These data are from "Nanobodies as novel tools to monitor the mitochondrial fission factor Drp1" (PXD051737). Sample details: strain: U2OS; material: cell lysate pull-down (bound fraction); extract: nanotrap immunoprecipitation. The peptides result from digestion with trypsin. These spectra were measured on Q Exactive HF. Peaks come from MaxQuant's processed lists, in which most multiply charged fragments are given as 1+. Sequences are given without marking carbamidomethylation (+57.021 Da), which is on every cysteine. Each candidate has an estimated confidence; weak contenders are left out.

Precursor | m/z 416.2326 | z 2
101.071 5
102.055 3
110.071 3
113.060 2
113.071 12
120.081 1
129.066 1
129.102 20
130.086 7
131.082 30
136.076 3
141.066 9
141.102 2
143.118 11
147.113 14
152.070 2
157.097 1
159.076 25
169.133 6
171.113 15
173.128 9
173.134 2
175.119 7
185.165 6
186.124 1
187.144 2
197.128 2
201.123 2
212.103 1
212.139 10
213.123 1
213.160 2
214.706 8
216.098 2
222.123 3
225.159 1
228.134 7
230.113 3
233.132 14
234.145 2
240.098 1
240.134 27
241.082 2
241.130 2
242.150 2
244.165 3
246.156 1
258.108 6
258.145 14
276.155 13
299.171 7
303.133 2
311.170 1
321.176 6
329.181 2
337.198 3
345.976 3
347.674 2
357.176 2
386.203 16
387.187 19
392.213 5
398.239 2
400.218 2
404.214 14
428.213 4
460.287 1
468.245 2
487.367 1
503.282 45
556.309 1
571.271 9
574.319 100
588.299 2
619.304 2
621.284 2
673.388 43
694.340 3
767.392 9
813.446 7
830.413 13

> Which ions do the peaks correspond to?
y1 +K 147.113
y2 +E 276.155
y3 +Q 404.214
y4 +V 503.282
y5 +A 574.319
y6 +V 673.388
y6++ 337.198
b2 +GT 159.076
b3 +V 258.145
b4 +A 329.181
b6 +VQ 556.309
y1-H2O 129.102
y1-NH3 130.086
y3-H2O 386.203
y3-NH3 387.187
b2-H2O 141.066
b3-H2O 240.134
b4-H2O 311.170
a2 131.082
internal-VA-CO 143.118
internal-VA 171.113
internal-TV-CO 173.128
internal-TV 201.123
internal-VQ 228.134
internal-QE-CO 230.113
internal-QE-H2O 240.098
internal-QE 258.108
internal-AVQ 299.171
internal-VQE 357.176
internal-VAVQ 398.239
internal-AVQE 428.213
immonium Q 101.071
immonium E 102.055

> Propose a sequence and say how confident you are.
GTVAVQEK (99%)

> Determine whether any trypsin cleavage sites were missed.
Missed cleavages: none.

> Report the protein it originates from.
Protein NEDD1 (NEDD1, Q8NHV4), residues 364 to 371.

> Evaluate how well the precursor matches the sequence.
With a calculated m/z of 416.2322, the error comes to +1.0 ppm.